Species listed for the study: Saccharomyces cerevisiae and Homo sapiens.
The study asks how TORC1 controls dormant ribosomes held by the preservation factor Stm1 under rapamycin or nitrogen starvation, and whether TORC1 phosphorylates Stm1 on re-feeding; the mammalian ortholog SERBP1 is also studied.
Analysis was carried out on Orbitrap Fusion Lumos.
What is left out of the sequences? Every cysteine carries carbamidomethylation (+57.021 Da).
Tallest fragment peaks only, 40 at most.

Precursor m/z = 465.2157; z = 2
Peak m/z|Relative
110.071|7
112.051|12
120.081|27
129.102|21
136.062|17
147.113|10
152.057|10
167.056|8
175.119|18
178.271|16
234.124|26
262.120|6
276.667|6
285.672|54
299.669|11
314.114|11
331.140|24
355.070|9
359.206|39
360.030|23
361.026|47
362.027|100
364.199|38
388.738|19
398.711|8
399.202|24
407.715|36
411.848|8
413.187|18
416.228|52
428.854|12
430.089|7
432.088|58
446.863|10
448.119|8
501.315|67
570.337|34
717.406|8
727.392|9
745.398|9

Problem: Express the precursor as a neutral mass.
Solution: Subtract 1.00728 from the m/z and multiply the result by 2: 928.417 Da.

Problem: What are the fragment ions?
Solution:
m/z 501.315: y4
m/z 285.672: y5-H3PO4++
m/z 416.228: prec-H3PO4++
m/z 359.206: y6-H3PO4++
m/z 570.337: y5-H3PO4
m/z 120.081: imm F
m/z 234.124: a2
m/z 331.140: b3-H3PO4
m/z 399.202: y6-H2O++
m/z 175.119: y1
m/z 717.406: y6-H3PO4
m/z 262.120: b2

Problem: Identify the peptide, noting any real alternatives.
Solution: NFS[+79.9663]PTKR (99%)

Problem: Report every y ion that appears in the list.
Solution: y1 and y4.

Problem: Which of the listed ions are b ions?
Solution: b2.

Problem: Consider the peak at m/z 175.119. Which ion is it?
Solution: Peak at m/z 175.119, assigned y1: the last residue (R), charge 1+.

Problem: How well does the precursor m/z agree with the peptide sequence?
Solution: Referenced to the computed m/z of 465.2157, the error is +0.1 ppm.